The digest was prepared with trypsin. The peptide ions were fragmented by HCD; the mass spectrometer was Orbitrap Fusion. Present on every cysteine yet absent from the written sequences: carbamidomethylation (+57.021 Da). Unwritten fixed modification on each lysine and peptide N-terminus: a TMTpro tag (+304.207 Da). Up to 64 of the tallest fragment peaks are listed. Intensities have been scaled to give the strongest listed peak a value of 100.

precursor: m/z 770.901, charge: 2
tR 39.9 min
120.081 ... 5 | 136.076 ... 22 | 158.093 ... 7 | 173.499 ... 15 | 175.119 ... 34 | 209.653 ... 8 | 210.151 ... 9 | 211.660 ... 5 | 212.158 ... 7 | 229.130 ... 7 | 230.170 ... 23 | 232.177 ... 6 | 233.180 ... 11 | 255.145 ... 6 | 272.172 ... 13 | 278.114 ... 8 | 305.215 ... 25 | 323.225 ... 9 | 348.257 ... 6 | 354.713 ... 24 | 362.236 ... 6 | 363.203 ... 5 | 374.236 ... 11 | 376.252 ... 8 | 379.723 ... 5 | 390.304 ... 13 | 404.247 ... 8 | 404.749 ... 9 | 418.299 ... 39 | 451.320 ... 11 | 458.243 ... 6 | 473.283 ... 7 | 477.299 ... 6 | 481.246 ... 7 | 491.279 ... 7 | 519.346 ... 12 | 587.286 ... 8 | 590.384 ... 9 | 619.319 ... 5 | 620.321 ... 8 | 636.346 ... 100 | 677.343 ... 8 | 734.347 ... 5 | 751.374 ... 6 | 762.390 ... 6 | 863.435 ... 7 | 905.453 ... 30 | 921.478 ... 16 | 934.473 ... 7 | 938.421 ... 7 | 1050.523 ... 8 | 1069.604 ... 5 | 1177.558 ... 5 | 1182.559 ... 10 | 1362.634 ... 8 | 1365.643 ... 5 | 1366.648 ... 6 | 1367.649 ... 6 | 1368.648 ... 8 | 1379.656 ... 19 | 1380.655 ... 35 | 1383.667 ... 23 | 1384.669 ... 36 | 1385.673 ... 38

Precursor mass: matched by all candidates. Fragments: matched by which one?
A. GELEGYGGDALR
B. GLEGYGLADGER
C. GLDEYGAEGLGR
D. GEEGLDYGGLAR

GEEGLDYGGLAR, labeled D. b and y ions matched in the spectrum: 6 for A, 2 for B, 2 for C and 12 for D.

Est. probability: 85%
Runners-up: GEEGLDYGGIAR - 15%
Identified fragments for the first candidate: {"136.076": "imm. Y", "158.093": "y1-17", "175.119": "y1", "229.130": "y2-17", "278.114": "internal YGG", "305.215": "intact tag", "362.236": "b1", "473.283": "y5", "491.279": "b2", "619.319": "y6-17", "620.321": "b3", "636.346": "y6", "677.343": "b4", "734.347": "y7-17", "751.374": "y7", "762.390": "p-17^2+", "905.453": "b6", "921.478": "y9", "1050.523": "y10", "1182.559": "b9"}